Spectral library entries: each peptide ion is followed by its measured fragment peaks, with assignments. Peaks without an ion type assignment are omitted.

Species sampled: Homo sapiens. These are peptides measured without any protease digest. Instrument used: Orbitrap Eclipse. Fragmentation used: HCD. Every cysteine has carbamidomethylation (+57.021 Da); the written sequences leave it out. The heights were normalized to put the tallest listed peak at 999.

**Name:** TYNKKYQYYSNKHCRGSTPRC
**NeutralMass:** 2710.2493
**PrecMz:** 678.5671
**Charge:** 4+
136.074 → 553 <imm(Y)>,
237.123 → 999 <a2+>,
243.145 → 117 <NK internal>,
265.120 → 144 <b2+>,
415.170 → 78 <y3-NH3+>,
565.757 → 195 <y9++>,
629.808 → 139 <y10++>,
674.069 → 113 <precursor-H2O++++>,
674.316 → 251 <precursor-NH3++++>,
686.831 → 162 <y11++>,
730.338 → 569 <y12++>,
735.679 → 83 <y17+++>,
778.365 → 147 <y18+++>,
811.868 → 346 <y13++>,
816.380 → 274 <y19+++>,
893.410 → 327 <y14++>,
1038.958 → 261 <y16++>,
1103.010 → 118 <y17++>
Chance of being right: 0.99

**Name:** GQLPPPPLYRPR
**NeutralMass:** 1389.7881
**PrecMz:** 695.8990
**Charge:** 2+
136.075 → 125 <imm(Y)>,
169.061 → 202 <b2-NH3+>,
175.118 → 66 <y1+>,
186.087 → 731 <b2+>,
195.114 → 85 <PP internal>,
272.175 → 62 <y2+>,
299.172 → 189 <b3+>,
379.191 → 57 <b4-NH3+>,
401.241 → 146 <y6++>,
449.768 → 434 <y7++>,
498.297 → 418 <y8++>,
538.308 → 191 <y9-NH3++>,
546.822 → 999 <y9++>,
784.444 → 92 <y6-NH3+>,
801.470 → 170 <y6+>,
881.507 → 150 <y7-NH3+>,
898.527 → 398 <y7+>,
995.578 → 553 <y8+>,
1075.615 → 166 <y9-NH3+>,
1092.626 → 565 <y9+>
Chance of being right: 0.99

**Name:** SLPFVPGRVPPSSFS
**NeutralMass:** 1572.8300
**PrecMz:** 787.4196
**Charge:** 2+
120.079 → 64 <imm(F)>,
173.127 → 75 <a2+>,
201.121 → 27 <b2+>,
217.132 → 220 <PF-CO internal>,
235.109 → 14 <y2-H2O+>,
245.127 → 392 <PF internal>,
253.116 → 18 <y2+>,
280.167 → 15 <b3-H2O+>,
298.176 → 26 <b3+>,
311.182 → 50 <PGR internal>,
344.196 → 158 <PFV internal>,
410.252 → 36 <VPGR internal>,
427.232 → 19 <b4-H2O+>,
445.239 → 33 <b4+>,
515.773 → 26 <y10++>,
524.226 → 21 <y5+>,
526.302 → 29 <b5-H2O+>,
544.309 → 26 <b5+>,
565.299 → 13 <y11++>,
621.290 → 152 <y6+>,
687.365 → 46 <y13++>,
687.872 → 47 <y13++ M+1>,
778.414 → 15 <precursor-H2O++>,
933.488 → 34 <y9+>,
953.564 → 34 <b9+>,
1012.510 → 19 <y10-H2O+>,
1013.516 → 31 <y10-NH3+>,
1030.528 → 999 <y10+>,
1129.607 → 115 <y11+>,
1276.667 → 59 <y12+>,
1373.722 → 70 <y13+>
Chance of being right: 0.99

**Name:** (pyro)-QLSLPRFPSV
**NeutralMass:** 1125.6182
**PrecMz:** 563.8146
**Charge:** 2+
173.127 → 51 <LS-CO internal>,
197.127 → 24 <a2+>,
201.121 → 10 <LS internal>,
225.122 → 26 <b2+>,
254.160 → 52 <PR internal>,
284.159 → 18 <a3+>,
294.144 → 29 <b3-H2O+>,
302.170 → 55 <y3+>,
312.155 → 80 <b3+>,
342.694 → 14 <y6-H2O++>,
351.700 → 60 <y6++>,
397.244 → 47 <a4+>,
401.229 → 29 <PRF internal>,
407.228 → 38 <b4-H2O+>,
408.238 → 20 <y7++>,
425.238 → 16 <b4+>,
449.239 → 23 <y4+>,
585.312 → 53 <PRFPS internal>,
605.339 → 33 <y5+>,
678.391 → 51 <b6+>,
684.380 → 63 <y6-H2O+>,
702.389 → 999 <y6+>,
797.463 → 47 <y7-H2O+>,
815.469 → 18 <y7+>,
825.456 → 71 <b7+>,
902.505 → 19 <y8+>,
981.541 → 21 <a9+>,
991.531 → 16 <b9-H2O+>,
1009.537 → 51 <b9+>
Chance of being right: 0.99

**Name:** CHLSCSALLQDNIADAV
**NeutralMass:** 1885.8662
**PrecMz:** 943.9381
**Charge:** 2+
189.122 → 191 <y2+>,
258.108 → 199 <ADA internal>,
298.096 → 665 <b2+>,
343.159 → 184 <DNI internal>,
357.174 → 197 <y4-H2O+>,
411.182 → 413 <b3+>,
498.209 → 236 <b4+>,
700.312 → 244 <b12++>,
756.840 → 162 <b13++>,
798.305 → 285 <b7-H2O+>,
816.320 → 513 <b7+>,
929.394 → 999 <b8+>,
1014.487 → 190 <a9+>,
1042.473 → 649 <b9+>,
1399.588 → 207 <b12+>
Chance of being right: 0.99